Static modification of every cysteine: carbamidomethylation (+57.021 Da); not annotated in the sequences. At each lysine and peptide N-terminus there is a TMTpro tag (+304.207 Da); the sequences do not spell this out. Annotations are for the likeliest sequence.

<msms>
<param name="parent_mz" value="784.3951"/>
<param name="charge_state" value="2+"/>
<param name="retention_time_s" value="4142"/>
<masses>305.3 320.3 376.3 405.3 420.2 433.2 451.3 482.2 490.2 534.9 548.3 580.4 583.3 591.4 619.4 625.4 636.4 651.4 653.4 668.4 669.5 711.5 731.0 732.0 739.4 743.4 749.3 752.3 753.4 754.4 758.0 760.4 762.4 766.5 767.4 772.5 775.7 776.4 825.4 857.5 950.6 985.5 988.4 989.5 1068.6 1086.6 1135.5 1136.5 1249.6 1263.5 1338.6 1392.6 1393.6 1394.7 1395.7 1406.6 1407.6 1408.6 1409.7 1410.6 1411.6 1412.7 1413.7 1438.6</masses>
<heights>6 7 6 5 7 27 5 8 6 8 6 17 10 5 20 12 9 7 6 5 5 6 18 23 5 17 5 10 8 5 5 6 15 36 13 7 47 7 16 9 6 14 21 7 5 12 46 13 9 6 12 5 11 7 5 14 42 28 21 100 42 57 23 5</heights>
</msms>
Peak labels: p-H2O^2 at 775.7, y9 at 1135.5, b1 at 433.2, y8 at 988.4, b2 at 580.4, b3 at 743.4, y7 at 825.4, b5 at 985.5, y9 iso1 at 1136.5, b6 at 1086.6, b9 at 1393.6, y5 at 583.3, b7 at 1249.6, b4 at 857.5, y4 at 482.2, y8 iso1 at 989.5, b9 iso1 at 1394.7, y6 at 711.5, a1 at 405.3, b6-H2O at 1068.6
Interpretation: QFYNQTYGSR - 0.99
Modifications: only the fixed ones | Precursor error: +0.3 ppm | Share of listed intensity explained: 32% | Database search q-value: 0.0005 | Organism: Homo sapiens | Measured neutral mass: 1566.776 Da | Stretches of unproven order: G8-S9

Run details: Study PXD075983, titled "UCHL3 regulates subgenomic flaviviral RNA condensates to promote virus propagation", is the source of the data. The sample is from Homo sapiens. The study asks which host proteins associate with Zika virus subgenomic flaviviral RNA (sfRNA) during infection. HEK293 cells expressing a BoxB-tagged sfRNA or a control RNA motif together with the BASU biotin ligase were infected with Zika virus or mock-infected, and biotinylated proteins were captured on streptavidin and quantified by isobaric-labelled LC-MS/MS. Sample conditions: strain: HEK293; material: streptavidin pulldown of cell lysate; extract: biotinylated proteins (BASU proximity labelling, streptavidin enrichment); mixed conditions: ZIKV sfRNA-BoxB or control RNA motif, Zika virus or mock infection. Proteins were digested with trypsin. Peptides were fragmented with CID and the spectra were recorded on Q Exactive HF. Fragment tolerance: 0.5 m/z.